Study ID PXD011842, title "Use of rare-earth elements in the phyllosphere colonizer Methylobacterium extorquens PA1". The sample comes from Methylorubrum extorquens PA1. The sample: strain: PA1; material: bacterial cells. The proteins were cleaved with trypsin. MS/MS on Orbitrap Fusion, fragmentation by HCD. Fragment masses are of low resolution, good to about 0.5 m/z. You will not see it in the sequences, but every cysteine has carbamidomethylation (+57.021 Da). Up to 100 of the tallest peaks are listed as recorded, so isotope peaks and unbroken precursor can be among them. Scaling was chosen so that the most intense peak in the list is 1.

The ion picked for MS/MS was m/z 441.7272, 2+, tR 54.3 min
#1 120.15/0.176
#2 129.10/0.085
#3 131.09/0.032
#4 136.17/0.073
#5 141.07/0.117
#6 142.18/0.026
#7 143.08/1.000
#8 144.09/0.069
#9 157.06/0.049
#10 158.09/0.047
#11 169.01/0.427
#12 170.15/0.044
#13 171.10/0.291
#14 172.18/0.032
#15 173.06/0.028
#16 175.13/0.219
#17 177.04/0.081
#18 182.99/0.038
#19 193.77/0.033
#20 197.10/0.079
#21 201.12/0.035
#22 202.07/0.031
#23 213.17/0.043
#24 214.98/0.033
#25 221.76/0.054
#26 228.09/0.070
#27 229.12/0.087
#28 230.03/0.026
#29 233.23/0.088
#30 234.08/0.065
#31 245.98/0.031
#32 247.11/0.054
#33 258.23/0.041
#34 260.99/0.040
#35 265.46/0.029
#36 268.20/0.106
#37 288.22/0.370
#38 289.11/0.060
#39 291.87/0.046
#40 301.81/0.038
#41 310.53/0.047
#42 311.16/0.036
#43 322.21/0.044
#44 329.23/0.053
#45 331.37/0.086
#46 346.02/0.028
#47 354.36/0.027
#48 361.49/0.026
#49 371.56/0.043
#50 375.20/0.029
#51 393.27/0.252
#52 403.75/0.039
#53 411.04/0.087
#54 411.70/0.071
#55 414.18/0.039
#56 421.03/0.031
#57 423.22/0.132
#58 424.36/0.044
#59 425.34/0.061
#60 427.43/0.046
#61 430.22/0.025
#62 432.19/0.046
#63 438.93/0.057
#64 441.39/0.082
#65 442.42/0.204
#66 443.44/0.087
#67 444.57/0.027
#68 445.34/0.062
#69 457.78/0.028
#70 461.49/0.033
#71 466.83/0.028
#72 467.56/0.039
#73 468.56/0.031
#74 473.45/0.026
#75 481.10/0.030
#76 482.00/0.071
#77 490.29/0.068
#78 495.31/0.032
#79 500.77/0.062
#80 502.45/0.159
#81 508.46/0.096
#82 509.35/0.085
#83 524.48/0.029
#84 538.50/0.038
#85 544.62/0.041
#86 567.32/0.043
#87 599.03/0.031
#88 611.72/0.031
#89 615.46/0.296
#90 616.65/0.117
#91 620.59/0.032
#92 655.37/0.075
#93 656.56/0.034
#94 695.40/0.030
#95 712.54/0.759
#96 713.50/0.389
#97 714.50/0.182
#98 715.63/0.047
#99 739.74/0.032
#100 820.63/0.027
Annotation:
- a2, 143.08
- y6, 712.54
- y6 isotope, 713.50
- b2, 171.10
- y3, 393.27
- y1, 175.13
- F immonium, 120.15
- y4, 508.46
- y2-NH3, 229.12
- y5, 655.37
- y5 isotope, 656.56
Best match: AVGFDFAR (confidence 99%)
PTMs: none | Molecular formula: C41H59N11O11 | Calculated mass: 881.4396 Da | Mass error: +0.3 ppm | Intensity explained: 37% | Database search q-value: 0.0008 | Precursor neutral mass: 881.440 Da | Stretches of unproven order: A1-V2, F6-A7